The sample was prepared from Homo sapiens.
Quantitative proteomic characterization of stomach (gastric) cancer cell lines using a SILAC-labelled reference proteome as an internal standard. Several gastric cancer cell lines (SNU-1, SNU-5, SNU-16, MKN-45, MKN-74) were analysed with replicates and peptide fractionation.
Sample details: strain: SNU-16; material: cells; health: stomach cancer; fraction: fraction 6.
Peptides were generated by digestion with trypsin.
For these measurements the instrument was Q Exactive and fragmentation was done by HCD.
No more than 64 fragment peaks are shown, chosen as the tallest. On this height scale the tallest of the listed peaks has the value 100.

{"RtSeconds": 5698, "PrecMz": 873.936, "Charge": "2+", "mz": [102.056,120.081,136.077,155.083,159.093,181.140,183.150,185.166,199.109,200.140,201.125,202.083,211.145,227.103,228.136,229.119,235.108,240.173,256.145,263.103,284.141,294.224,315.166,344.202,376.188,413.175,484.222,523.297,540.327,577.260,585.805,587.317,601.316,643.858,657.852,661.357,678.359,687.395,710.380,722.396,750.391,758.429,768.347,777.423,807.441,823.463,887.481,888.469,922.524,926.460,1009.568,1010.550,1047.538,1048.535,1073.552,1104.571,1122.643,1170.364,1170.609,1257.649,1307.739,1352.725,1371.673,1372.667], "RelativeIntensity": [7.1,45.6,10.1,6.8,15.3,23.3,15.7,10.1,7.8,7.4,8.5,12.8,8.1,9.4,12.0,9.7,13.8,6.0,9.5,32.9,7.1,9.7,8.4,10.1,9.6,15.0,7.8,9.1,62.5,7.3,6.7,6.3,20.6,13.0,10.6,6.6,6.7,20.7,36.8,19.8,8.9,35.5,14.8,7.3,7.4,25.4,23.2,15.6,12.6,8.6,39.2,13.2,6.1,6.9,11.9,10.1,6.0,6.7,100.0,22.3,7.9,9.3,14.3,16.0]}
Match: FDLNSPWEAFPVYR(+6) [0.99]
Molecular formula: C78[13C]6H113N19O22
Monoisotopic mass: 1745.8509 Da
Explained intensity: 58%
Protein match: NADH dehydrogenase [ubiquinone] iron-sulfur protein 3, mitochondrial (NDUFS3, O75489)
Precursor neutral mass: 1745.857 Da
Peak labels: 181.14 -> y1; 344.20 -> y2; 540.33 -> y4; 687.40 -> y5; 758.43 -> y6; 887.48 -> y7; 1073.55 -> y8; 1170.61 -> y9; 585.81 -> y9^2; 1257.65 -> y10; 1371.67 -> y11; 263.10 -> b2; 376.19 -> b3; 577.26 -> b5; 523.30 -> y4-NH3; 235.11 -> a2; 200.14 -> internal LN-CO; 201.13 -> internal DL-CO; 202.08 -> internal NS; 228.14 -> internal LN; 229.12 -> internal DL; 256.15 -> internal PW-CO; 284.14 -> internal PW; 315.17 -> internal LNS; 484.22 -> internal PWEA; 102.06 -> imm(E); 120.08 -> imm(F); 136.08 -> imm(Y); 159.09 -> imm(W); 1372.67 -> y11 M+1